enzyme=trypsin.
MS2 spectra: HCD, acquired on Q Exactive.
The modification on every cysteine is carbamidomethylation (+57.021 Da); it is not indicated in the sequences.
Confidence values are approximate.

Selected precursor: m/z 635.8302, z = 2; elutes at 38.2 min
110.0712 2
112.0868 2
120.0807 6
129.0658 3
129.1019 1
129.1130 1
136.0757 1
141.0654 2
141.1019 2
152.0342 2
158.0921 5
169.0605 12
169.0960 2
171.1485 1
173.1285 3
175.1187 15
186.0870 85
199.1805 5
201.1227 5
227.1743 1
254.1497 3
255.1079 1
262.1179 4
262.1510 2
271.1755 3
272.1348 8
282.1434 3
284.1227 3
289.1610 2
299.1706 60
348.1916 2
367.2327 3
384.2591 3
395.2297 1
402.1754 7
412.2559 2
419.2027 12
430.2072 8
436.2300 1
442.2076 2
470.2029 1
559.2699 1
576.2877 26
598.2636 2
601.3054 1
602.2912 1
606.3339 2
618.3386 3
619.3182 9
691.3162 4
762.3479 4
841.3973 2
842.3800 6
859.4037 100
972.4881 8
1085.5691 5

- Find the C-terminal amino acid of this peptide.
  Arginine (R).

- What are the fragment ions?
  175.1187  y1 +R
262.1510  y2 +S
576.2877  y4 +WQ
691.3162  y5 +D
762.3479  y6 +A
859.4037  y7 +P
430.2072  y7^2
972.4881  y8 +I
1085.5691  y9 +L
186.0870  b2 +GQ
299.1706  b3 +L
412.2559  b4 +I
841.3973  y7-18
842.3800  y7-17
169.0605  b2-17
282.1434  b3-17
395.2297  b4-17
158.0921  a2
271.1755  a3
384.2591  a4
141.1019  internal PA-28
169.0960  internal PA
199.1805  internal LI-28
227.1743  internal LI
284.1227  internal PAD
402.1754  internal WQS
470.2029  internal PADW
598.2636  internal PADWQ
112.0868  immonium R-17
129.1130  immonium R

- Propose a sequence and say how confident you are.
  GQLIPADWQSR - 99%